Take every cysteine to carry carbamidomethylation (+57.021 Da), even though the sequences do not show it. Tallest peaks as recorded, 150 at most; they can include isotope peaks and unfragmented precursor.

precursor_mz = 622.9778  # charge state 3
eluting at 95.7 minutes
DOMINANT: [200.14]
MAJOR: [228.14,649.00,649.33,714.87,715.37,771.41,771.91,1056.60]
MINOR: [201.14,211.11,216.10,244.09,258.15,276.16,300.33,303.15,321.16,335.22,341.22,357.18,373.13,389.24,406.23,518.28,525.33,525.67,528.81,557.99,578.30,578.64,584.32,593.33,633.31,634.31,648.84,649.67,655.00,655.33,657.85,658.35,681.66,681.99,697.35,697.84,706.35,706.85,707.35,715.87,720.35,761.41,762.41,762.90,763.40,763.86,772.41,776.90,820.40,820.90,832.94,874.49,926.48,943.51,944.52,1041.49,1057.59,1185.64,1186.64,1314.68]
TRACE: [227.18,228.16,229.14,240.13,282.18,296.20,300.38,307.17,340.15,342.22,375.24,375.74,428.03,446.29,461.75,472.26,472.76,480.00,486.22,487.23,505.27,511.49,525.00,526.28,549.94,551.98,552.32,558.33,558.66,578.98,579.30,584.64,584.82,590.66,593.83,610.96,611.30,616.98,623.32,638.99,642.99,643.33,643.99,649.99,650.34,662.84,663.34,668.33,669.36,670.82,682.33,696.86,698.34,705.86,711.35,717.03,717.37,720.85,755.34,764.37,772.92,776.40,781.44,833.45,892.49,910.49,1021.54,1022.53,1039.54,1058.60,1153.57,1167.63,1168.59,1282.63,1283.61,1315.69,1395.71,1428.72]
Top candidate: NLINEELS(ph)LKDELEK
Probability correct: 99%
Modifications: phosphorylation on S8
Precursor error: +4.9 ppm
Intensity explained: 57%
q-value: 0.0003
Species: Homo sapiens
Peaks accounted for: 200.14 a2, 201.14 a2 13C, 211.11 b2-NH3, 216.10 internal-NE-CO, 227.18 internal-LI, 228.14 b2, 229.14 b2 13C, 244.09 internal-NE, 258.15 y2-H2O, 276.16 y2, 341.22 b3, 342.22 b3 13C, 357.18 internal-INE, 373.13 internal-NEE, 389.24 y3, 472.26 y8-H3PO4++, 486.22 internal-INEE, 518.28 y4, 528.81 y9-H3PO4++, 593.33 y10-H3PO4++, 593.83 y10-H3PO4++ 13C, 616.98 p-H2O+++, 633.31 y5, 634.31 y5 13C, 657.85 y11-H3PO4++, 658.35 y11-H3PO4++ 13C, 714.87 y12-H3PO4++, 715.37 y12-H3PO4++ 13C, 715.87 y12-H3PO4++ 13C2, 755.34 y12-NH3++, 761.41 y6, 762.41 y6 13C, 763.86 y12++, 764.37 y12++ 13C, 771.41 y13-H3PO4++, 771.91 y13-H3PO4++ 13C, 772.41 y13-H3PO4++ 13C2, 772.92 y13-H3PO4++ 13C3, 820.40 y13++, 820.90 y13++ 13C, 874.49 y7, 943.51 y8-H3PO4, 944.52 y8-H3PO4 13C, 1041.49 y8, 1056.60 y9-H3PO4, 1057.59 y9-H3PO4 13C, 1058.60 y9-H3PO4 13C2, 1185.64 y10-H3PO4, 1186.64 y10-H3PO4 13C, 1283.61 y10, 1314.68 y11-H3PO4, 1428.72 y12-H3PO4

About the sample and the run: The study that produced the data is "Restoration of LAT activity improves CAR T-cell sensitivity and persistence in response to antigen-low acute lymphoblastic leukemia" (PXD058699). Sample: Homo sapiens. Sample conditions: strain: Jurkat (CD22BBz CAR clone) co-incubated with NALM6; material: cells; time: 15 min co-incubation; extract: phosphopeptides (TiO2 and Fe-NTA enrichment); fraction: high pH fraction 11. The protease here was trypsin. Mass spectrometer: Q Exactive HF-X. Fragmentation method: HCD.